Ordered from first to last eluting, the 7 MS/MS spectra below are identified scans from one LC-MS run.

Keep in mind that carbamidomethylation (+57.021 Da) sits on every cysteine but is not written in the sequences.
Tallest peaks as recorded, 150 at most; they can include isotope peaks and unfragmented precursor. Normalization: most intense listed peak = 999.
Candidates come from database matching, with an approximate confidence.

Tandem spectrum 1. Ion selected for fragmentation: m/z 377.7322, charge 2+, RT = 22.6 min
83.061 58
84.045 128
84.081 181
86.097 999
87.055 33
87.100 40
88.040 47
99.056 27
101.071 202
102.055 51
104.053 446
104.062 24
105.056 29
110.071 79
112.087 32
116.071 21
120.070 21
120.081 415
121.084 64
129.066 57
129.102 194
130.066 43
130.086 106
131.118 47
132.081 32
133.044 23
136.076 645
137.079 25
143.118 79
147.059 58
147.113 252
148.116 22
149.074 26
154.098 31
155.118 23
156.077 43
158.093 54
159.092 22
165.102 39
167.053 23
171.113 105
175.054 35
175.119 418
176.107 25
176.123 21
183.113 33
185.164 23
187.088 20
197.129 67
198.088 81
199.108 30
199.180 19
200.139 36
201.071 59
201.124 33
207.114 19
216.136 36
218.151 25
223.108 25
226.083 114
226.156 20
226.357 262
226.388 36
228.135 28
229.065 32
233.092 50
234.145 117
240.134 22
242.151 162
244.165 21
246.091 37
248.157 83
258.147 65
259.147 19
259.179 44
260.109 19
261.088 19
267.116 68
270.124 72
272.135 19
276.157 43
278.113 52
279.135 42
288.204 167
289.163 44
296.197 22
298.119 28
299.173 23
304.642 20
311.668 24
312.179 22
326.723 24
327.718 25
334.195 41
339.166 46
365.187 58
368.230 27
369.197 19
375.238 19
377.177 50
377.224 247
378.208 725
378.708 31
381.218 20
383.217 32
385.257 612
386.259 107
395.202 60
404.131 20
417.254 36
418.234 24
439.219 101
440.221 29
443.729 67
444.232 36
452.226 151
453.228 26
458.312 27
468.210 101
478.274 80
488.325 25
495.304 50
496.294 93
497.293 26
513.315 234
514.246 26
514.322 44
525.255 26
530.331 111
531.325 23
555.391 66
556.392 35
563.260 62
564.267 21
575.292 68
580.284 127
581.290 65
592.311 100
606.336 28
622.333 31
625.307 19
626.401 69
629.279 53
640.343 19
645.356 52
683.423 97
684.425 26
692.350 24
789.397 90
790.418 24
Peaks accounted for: 84.045 imm. Q-NH3; 86.097 imm. L/I; 87.100 imm. L/I M+1; 101.071 a2; 112.087 imm. R-NH3; 129.066 b2; 158.093 y1-NH3; 175.119 y1; 176.123 y1 M+1; 242.151 b3; 288.204 y2; 299.173 internal GLQ; 368.230 y3-NH3; 385.257 y3; 386.259 y3 M+1; 495.304 y4-H2O; 496.294 y4-NH3; 497.293 y4-NH3 M+1; 513.315 y4; 514.322 y4 M+1; 626.401 y5; 683.423 y6; 684.425 y6 M+1
Best candidate: AGLQPLR
Assignment confidence: 0.99
Modified residues: none; Matched intensity: 30%; Protein's organism: Homo sapiens; Precursor neutral mass: 753.450 Da

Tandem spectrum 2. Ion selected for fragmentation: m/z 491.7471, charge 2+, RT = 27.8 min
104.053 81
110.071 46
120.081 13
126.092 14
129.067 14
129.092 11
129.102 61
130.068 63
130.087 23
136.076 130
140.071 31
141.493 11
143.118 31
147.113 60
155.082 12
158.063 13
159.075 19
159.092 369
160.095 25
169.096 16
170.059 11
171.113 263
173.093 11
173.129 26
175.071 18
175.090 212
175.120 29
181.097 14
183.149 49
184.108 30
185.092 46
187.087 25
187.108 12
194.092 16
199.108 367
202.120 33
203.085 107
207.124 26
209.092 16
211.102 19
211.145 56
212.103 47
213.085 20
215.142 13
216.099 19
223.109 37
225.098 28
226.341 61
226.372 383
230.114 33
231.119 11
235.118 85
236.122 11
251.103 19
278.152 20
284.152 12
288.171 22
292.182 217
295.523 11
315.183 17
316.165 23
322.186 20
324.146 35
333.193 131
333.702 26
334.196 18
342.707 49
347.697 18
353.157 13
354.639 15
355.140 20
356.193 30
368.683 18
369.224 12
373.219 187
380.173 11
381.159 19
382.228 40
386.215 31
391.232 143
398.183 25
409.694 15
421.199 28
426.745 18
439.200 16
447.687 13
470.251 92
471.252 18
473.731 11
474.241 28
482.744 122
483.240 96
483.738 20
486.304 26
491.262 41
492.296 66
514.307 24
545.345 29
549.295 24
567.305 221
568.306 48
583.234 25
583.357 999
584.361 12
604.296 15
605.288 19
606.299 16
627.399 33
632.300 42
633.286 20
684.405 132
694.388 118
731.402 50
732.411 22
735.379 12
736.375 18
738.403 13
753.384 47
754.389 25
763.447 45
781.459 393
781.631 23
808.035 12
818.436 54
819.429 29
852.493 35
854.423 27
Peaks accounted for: 110.071 imm. H; 129.102 y1-H2O; 130.087 y1-NH3; 147.113 y1; 159.092 imm. W; 160.095 imm. W M+1; 202.120 a2; 212.103 b2-H2O; 213.085 b2-NH3; 230.114 b2; 231.119 b2 M+1; 284.152 y4(2+); 315.183 y2-H2O; 316.165 y2-NH3; 333.193 y2; 334.196 y2 M+1; 368.683 y5-NH3(2+); 398.183 b3-H2O; 409.694 b6-H2O(2+); 421.199 internal WPH; 470.251 y3; 471.252 y3 M+1; 482.744 precursor-H2O(2+); 549.295 y4-H2O; 567.305 y4; 568.306 y4 M+1; 632.300 b5-H2O; 753.384 y5; 754.389 y5 M+1
Best candidate: QTWPHWK
Assignment confidence: 0.99
Modified residues: none; Matched intensity: 22%; Protein's organism: Homo sapiens; Precursor neutral mass: 981.480 Da
Likely interfering peptide: MAPTPIPTR (2+), giving 175.120 y1; 203.085 b2; 373.219 y3; 486.304 y4; 583.357 y5; 684.405 y6; 781.459 y7; 852.493 y8

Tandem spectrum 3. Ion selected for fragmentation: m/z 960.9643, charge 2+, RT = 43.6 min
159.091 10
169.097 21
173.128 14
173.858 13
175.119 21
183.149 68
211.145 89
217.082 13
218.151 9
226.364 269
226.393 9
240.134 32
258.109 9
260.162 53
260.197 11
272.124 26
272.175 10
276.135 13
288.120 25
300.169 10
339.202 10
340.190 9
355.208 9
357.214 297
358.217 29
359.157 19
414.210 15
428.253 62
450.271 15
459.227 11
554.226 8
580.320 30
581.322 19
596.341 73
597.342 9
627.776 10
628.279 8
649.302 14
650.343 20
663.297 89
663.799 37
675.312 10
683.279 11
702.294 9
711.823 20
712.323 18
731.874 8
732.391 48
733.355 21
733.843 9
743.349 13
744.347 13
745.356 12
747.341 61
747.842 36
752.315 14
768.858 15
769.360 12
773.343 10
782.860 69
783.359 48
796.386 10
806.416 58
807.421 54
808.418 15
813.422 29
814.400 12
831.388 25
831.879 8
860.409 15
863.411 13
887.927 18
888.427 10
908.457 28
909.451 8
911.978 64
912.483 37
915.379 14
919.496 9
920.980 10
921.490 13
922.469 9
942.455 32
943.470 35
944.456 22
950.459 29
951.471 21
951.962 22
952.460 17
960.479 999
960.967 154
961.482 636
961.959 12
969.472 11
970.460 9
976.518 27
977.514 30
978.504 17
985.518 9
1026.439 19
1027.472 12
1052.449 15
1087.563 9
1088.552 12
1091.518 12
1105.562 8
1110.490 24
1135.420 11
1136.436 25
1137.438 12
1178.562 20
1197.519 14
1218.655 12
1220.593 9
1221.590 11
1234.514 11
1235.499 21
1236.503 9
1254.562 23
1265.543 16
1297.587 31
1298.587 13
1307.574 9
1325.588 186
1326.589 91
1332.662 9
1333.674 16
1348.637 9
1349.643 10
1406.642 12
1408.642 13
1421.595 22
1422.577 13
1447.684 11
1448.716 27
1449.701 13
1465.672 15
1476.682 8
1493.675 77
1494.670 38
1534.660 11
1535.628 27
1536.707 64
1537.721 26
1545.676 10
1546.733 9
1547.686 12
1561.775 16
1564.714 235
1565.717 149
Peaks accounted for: 159.091 imm. W; 169.097 internal AP; 183.149 internal PL-CO; 211.145 internal PL; 240.134 internal APA; 260.162 y2; 272.175 a2; 300.169 b2; 339.202 y3-H2O; 340.190 y3-NH3; 357.214 y3; 358.217 y3 M+1; 414.210 b3; 428.253 y4; 450.271 internal PAAPL; 596.341 y6; 597.342 y6 M+1; 627.776 b10(2+); 628.279 b10(2+) M+1; 650.343 b5; 663.297 b11(2+); 663.799 b11(2+) M+1; 711.823 b12(2+); 712.323 b12(2+) M+1; 747.341 b13(2+); 747.842 b13(2+) M+1; 782.860 b14(2+); 783.359 b14(2+) M+1; 796.386 b6-NH3; 831.388 b15(2+); 887.927 b16(2+); 888.427 b16(2+) M+1; 922.469 a7; 950.459 b7; 951.471 b7 M+1; 960.967 precursor(2+); 1110.490 b8; 1197.519 b9; 1254.562 b10; 1297.587 a11; 1298.587 a11 M+1; 1307.574 b11-H2O; 1325.588 b11; 1326.589 b11 M+1; 1408.642 y13; 1465.672 a13; 1493.675 b13; 1494.670 b13 M+1; 1547.686 b14-NH3; 1564.714 b14; 1565.717 b14 M+1
Best candidate: WLNVHYHCSGAPAAPLQ
Assignment confidence: 0.99
Modified residues: only the fixed ones; Matched intensity: 41%; Protein's organism: Homo sapiens; Precursor neutral mass: 1919.914 Da

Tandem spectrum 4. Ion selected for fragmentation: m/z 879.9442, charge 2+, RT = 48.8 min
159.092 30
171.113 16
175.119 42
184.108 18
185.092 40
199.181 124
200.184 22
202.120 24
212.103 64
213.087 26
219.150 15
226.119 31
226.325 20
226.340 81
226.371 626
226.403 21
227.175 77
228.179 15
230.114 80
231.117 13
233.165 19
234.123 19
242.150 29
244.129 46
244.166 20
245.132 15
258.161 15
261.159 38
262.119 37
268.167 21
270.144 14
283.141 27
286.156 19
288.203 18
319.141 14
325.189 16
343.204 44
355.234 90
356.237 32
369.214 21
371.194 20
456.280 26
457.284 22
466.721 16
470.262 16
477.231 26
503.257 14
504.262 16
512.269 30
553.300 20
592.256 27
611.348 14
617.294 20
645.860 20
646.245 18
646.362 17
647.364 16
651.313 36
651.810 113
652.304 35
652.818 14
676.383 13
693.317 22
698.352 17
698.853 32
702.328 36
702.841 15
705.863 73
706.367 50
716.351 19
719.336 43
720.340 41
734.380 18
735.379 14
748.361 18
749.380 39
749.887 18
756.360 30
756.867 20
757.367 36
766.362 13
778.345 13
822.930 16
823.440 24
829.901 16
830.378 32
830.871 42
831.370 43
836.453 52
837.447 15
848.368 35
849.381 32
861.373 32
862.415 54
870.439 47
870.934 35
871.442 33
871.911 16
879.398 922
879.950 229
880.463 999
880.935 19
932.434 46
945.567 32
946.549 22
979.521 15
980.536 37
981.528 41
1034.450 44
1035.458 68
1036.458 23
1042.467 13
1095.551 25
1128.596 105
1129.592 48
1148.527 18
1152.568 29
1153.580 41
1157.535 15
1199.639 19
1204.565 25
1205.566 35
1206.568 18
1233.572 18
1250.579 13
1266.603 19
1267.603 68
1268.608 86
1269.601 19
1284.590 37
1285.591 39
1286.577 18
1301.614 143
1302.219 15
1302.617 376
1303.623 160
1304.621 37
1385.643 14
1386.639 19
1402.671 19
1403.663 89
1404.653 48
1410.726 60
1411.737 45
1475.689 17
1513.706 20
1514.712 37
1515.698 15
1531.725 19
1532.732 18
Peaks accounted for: 175.119 y1; 234.123 a2; 262.119 b2; 343.204 y3; 676.383 y6; 705.863 y13(2+); 706.367 y13(2+) M+1; 748.361 b14-H2O(2+); 749.380 y14(2+); 749.887 y14(2+) M+1; 757.367 b14(2+); 822.930 y15(2+); 823.440 y7; 1128.596 y10; 1129.592 y10 M+1; 1199.639 y11; 1410.726 y13; 1411.737 y13 M+1; 1513.706 b14; 1514.712 b14 M+1
Best candidate: NFSPNAPAHFSFVPAR
Assignment confidence: 0.90
Modified residues: none; Matched intensity: 10%; Protein's organism: Homo sapiens; Precursor neutral mass: 1757.874 Da

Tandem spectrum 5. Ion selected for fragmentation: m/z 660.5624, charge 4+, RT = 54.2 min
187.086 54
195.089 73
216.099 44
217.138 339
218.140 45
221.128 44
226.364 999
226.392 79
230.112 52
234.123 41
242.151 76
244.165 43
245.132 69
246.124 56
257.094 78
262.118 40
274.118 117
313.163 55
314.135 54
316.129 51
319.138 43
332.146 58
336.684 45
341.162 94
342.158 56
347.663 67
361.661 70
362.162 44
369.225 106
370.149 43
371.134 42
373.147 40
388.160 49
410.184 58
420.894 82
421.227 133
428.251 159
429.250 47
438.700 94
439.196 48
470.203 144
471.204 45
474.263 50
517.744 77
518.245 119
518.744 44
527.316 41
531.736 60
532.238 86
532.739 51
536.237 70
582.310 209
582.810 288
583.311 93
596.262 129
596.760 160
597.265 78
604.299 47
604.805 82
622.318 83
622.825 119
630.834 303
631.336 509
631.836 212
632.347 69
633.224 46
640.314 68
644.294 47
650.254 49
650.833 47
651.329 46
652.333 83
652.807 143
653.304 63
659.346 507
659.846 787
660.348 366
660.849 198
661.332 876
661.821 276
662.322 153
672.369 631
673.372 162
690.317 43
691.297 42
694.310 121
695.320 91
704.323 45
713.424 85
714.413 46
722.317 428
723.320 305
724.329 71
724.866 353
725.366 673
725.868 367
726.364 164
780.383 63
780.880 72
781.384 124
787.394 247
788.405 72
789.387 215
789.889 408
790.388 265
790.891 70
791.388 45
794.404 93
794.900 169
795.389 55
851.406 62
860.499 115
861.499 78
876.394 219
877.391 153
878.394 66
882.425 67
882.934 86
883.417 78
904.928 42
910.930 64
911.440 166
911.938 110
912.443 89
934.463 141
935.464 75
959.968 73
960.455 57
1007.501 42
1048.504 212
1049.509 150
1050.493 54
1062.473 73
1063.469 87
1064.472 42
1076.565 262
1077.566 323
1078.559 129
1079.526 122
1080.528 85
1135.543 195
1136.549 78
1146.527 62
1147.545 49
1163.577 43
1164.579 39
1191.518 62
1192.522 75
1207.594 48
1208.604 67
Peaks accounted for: 195.089 b2; 314.135 b3-H2O; 332.146 b3; 341.162 internal GWP; 342.158 internal GHF; 361.661 b6(2+); 362.162 b6(2+) M+1; 369.225 y3; 370.149 internal NWS-H2O; 388.160 internal NWS; 410.184 b7(2+); 420.894 y11(3+); 438.700 b8(2+); 470.203 internal PGWE; 471.204 internal PGWE M+1; 531.736 b9(2+); 536.237 b5; 582.310 y10(2+); 582.810 y10(2+) M+1; 583.311 y10(2+) M+2; 596.262 b10(2+); 596.760 b10(2+) M+1; 597.265 b10(2+) M+2; 622.318 y11-NH3(2+); 630.834 y11(2+); 650.833 y12-NH3(2+); 651.329 y12-NH3(2+) M+1; 722.317 b6; 723.320 b6 M+1; 724.329 b6 M+2; 724.866 y13(2+); 780.383 y14-H2O(2+); 780.880 y14-NH3(2+); 781.384 y14-NH3(2+) M+1; 789.387 y14(2+); 789.889 y14(2+) M+1; 790.388 y14(2+) M+2; 790.891 y14(2+) M+3; 876.394 b8; 877.391 b8 M+1; 878.394 b8 M+2; 882.425 y15(2+); 882.934 y15(2+) M+1; 910.930 y16(2+); 1062.473 b9; 1063.469 b9 M+1; 1064.472 b9 M+2; 1191.518 b10; 1192.522 b10 M+1
Best candidate: HGHFGWPGWEMGPPGNWSPRPPR
Assignment confidence: 0.99
Modified residues: none; Matched intensity: 30%; Protein's organism: Homo sapiens; Precursor neutral mass: 2638.220 Da

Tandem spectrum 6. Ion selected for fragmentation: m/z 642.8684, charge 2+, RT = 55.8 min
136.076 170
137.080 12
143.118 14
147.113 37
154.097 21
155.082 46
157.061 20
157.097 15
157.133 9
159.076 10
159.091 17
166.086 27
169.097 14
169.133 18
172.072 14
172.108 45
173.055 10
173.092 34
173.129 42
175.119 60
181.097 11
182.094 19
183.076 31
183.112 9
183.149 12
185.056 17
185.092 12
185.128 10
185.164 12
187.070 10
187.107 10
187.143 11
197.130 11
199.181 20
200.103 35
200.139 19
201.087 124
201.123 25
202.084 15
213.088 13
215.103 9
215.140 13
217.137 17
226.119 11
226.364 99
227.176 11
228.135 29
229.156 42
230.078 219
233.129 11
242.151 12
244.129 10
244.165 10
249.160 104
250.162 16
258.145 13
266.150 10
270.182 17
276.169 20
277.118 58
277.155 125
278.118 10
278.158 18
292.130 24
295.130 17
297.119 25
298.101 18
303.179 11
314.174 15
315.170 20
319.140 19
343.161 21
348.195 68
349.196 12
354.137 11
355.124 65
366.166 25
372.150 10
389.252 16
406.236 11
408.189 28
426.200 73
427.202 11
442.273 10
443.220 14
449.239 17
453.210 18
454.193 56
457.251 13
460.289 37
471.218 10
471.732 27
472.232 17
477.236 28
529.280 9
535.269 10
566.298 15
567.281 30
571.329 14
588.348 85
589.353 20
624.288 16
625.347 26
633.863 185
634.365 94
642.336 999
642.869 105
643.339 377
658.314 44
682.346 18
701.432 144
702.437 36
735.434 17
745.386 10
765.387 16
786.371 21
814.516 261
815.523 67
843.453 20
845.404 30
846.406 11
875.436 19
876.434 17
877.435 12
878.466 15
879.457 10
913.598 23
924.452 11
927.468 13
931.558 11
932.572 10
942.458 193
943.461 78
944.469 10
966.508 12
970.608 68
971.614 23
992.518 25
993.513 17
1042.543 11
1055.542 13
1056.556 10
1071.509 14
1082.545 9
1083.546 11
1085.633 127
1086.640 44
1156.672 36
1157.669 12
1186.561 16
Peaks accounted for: 172.108 a2; 175.119 y1; 182.094 b2-H2O; 183.076 b2-NH3; 200.103 b2; 270.182 internal GVL; 276.169 y2; 297.119 b3-H2O; 298.101 b3-NH3; 343.161 internal ADGV; 355.124 b4-NH3; 372.150 b4; 389.252 y3; 453.210 b5-H2O; 454.193 b5-NH3; 460.289 y4; 471.218 b5; 566.298 b6-H2O; 567.281 b6-NH3; 588.348 y5; 589.353 y5 M+1; 633.863 precursor-H2O(2+); 634.365 precursor-H2O(2+) M+1; 642.869 precursor(2+); 701.432 y6; 702.437 y6 M+1; 814.516 y7; 815.523 y7 M+1; 879.457 b9-NH3; 970.608 y9; 971.614 y9 M+1; 1085.633 y10; 1086.640 y10 M+1; 1156.672 y11; 1157.669 y11 M+1
Best candidate: QADGVLLQAITR
Assignment confidence: 0.99
Modified residues: none; Matched intensity: 30%; Protein's organism: Homo sapiens; Precursor neutral mass: 1283.722 Da

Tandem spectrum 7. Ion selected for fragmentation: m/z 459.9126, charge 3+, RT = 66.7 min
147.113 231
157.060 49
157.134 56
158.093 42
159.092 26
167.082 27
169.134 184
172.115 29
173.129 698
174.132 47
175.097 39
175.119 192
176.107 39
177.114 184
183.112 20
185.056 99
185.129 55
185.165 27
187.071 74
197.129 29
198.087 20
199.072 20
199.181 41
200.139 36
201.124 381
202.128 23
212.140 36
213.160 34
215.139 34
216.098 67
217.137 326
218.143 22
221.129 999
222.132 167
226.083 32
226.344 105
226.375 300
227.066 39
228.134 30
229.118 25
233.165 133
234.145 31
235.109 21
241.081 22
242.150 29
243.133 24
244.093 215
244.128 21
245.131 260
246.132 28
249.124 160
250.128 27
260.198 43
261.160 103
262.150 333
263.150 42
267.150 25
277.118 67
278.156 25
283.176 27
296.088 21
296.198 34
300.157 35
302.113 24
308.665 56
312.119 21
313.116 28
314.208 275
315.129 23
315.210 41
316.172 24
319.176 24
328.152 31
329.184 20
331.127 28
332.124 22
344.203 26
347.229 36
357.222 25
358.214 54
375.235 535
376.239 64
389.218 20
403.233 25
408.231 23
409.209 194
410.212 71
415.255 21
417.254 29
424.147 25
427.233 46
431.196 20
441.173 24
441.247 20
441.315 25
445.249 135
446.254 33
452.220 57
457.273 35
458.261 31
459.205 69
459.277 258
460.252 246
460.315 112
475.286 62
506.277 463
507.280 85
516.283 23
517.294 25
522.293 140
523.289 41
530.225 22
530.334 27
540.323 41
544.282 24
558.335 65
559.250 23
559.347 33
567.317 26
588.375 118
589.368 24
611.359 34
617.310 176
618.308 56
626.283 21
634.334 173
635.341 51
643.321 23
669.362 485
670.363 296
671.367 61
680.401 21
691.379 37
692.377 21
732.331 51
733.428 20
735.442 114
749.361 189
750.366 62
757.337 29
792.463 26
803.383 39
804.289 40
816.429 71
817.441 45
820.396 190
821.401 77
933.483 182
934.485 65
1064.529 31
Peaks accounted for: 157.134 internal LA-CO; 158.093 y1-NH3; 173.129 a2; 174.132 a2 M+1; 175.119 y1; 183.112 b2-H2O; 185.129 internal LA; 185.165 internal VL-CO; 187.071 internal AD; 201.124 b2; 202.128 b2 M+1; 213.160 internal VL; 216.098 internal DQ-CO; 244.093 internal DQ; 245.131 y4-NH3(2+); 262.150 y2; 296.198 b3-H2O; 300.157 internal LAD; 308.665 y5-H2O(2+); 314.208 b3; 315.129 internal ADQ; 315.210 b3 M+1; 344.203 internal VLM; 357.222 y3-H2O; 358.214 internal LML; 375.235 y3; 376.239 y3 M+1; 417.254 a4; 427.233 b4-H2O; 431.196 internal MLAD; 445.249 b4; 446.254 b4 M+1; 506.277 y4; 507.280 y4 M+1; 530.334 a5; 540.323 b5-H2O; 558.335 b5; 611.359 b6-H2O; 617.310 y5-NH3; 618.308 y5-NH3 M+1; 634.334 y5; 635.341 y5 M+1; 732.331 y6-NH3; 749.361 y6; 750.366 y6 M+1; 820.396 y7; 821.401 y7 M+1; 933.483 y8; 934.485 y8 M+1; 1064.529 y9
Best candidate: TVLMLADQMISR
Assignment confidence: 0.99
Modified residues: none; Matched intensity: 45%; Precursor neutral mass: 1376.716 Da
Likely interfering peptide: TFFLFDK (2+), giving 147.113 y1; 249.124 b2; 409.209 y3; 522.293 y4; 669.362 y5; 816.429 y6

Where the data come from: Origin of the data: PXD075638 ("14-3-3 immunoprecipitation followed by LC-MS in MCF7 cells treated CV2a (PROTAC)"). Sample species: Homo sapiens. Conditions of this sample: strain: MCF7; material: cells; extract: pan-14-3-3 immunoprecipitation. Proteolysis: trypsin. Recorded with HCD fragmentation (instrument: Orbitrap Exploris 480).